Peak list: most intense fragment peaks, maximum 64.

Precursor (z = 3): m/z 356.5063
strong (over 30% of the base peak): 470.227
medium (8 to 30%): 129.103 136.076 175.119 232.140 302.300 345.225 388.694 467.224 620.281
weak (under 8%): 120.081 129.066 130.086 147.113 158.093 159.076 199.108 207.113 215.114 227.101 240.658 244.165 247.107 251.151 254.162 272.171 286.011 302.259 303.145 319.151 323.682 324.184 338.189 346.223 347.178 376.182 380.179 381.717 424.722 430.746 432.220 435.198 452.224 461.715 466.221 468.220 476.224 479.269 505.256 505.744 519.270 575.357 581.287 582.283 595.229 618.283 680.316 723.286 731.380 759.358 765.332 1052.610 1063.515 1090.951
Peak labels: 129.066 b(2); 136.076 immonium Y; 158.093 y(1)-NH3; 175.119 y(1); 215.114 y(2)-NH3; 232.140 y(2); 345.225 y(3); 380.179 y(6)-NH3++; 388.694 y(6)++; 435.198 internal YRD; 461.715 y(7)-NH3++; 470.227 y(7)++; 505.256 y(4); 505.744 y(8)++; 595.229 internal YRDC[Carbamidomethyl]; 620.281 y(5); 723.286 b(6); 759.358 y(6)-NH3
Candidates, best first:
- GAYRDC[Carbamidomethyl]LGR (99%)
Modified residues: carbamidomethylation on C6; Formula: C43H70N16O14S; Theoretical neutral mass: 1066.4978 Da; Mass error: -0.7 ppm; Intensity explained: 61%; Precursor neutral mass: 1066.497 Da

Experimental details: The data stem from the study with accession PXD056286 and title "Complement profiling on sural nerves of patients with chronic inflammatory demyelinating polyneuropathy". Source organism: Homo sapiens. The sample: material: sural nerve. The protease used was trypsin. Spectra were recorded on Q Exactive HF using HCD fragmentation.